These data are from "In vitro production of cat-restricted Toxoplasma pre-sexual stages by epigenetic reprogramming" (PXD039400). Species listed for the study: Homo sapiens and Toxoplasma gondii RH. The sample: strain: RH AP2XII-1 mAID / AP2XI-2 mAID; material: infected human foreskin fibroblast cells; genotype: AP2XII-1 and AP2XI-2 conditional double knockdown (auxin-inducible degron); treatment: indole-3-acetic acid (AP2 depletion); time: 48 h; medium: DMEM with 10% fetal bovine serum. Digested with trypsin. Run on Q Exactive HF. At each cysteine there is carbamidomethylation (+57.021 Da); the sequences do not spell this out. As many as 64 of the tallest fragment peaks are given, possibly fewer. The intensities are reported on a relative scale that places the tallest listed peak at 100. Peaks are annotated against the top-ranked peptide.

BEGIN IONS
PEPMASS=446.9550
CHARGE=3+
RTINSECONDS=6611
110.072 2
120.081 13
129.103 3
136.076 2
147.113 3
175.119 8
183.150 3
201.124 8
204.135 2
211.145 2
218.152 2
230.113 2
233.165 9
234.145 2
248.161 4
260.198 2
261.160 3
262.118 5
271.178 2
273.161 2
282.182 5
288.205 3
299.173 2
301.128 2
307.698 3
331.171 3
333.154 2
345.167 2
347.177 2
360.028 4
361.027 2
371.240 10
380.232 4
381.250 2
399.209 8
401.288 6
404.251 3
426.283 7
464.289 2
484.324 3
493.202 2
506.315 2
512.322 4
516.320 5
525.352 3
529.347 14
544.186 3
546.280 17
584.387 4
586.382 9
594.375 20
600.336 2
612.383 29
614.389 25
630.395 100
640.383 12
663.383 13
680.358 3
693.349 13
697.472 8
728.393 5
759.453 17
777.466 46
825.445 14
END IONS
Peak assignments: y(1) +K (147.113) | y(2) +S (234.145) | y(4) +AV (404.251) | y(6) +PL (614.389) | y(6) 2+ (307.698) | b(4) (426.283) | b(5) +V (525.352) | b(6) +S (612.383) | y(1)-H2O (129.103) | b(6)-H2O (594.375) | a(6) (584.387)
Possible peptides: {"RVVAVSIPLAVSK": 0.99}
PTMs: none
Elemental formula: C61H111N17O16
Mass error: +2.8 ppm
Intensity explained: 20%
Cleavages seen: 7 of 12
Order not shown by the fragments: R1-A4, P8-L9, A10-V11